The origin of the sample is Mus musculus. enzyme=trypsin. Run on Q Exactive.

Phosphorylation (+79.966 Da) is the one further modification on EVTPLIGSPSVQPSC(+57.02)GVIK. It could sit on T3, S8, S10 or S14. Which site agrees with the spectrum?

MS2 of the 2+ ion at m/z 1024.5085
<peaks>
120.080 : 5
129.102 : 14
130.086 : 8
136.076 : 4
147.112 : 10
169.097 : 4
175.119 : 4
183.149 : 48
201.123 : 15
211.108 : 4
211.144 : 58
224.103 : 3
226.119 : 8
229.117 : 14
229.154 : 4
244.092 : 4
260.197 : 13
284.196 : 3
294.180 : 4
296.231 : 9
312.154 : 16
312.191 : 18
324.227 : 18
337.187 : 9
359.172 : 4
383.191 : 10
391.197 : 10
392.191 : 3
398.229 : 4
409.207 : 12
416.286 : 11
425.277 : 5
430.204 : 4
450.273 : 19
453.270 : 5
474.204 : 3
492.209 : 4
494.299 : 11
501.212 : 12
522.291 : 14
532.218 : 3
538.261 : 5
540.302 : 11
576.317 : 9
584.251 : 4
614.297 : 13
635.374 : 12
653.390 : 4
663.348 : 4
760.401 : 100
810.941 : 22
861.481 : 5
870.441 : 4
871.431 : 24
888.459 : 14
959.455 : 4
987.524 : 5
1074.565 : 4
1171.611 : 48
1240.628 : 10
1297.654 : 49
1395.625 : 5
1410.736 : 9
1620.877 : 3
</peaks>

On the basis of y10 at 1074.565 and y11 at 1171.611, the site that fits is S8, not S10. It is S8, and not T3, that fits b5 at 540.302, b6 at 653.390 and y13 at 1395.625. The modification must be on S8, not on S14, to fit y7 at 760.401, y8 at 888.459 and y11 at 1171.611. Site assignment: S8 (EVTPLIGS(+79.97)PSVQPSC(+57.02)GVIK).

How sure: 0.99
Explained peaks:
- y7, 760.40
- internal PL, 211.14
- y13-H3PO4, 1297.65
- y11, 1171.61
- internal PL-CO, 183.15
- y8-NH3, 871.43
- y16-H3PO4^2, 810.94
- internal PLI, 324.23
- internal TPL, 312.19
- b3-H2O, 312.15
- a2, 201.12
- b5-H2O, 522.29
- b2, 229.12
- y8, 888.46
- y1-H2O, 129.10
- internal PSC(+57.02)GVI, 614.30
- y2, 260.20
- b4-H2O, 409.21
- internal PSC(+57.02)GV, 501.21
- b6-H2O, 635.37
- y4, 416.29
- b5, 540.30
- y12-H3PO4, 1240.63
- y1, 147.11
- y14-H3PO4, 1410.74
- y5, 576.32
- internal QP, 226.12
- y1-NH3, 130.09
- y9, 987.52
- y13, 1395.63
- internal TPLI, 425.28
- y10, 1074.57
- b6, 653.39
- y8-H2O, 870.44
- b2-H2O, 211.11
- y6, 663.35
- internal TPL-H2O, 294.18
- internal LIG, 284.20
- y16-H3PO4, 1620.88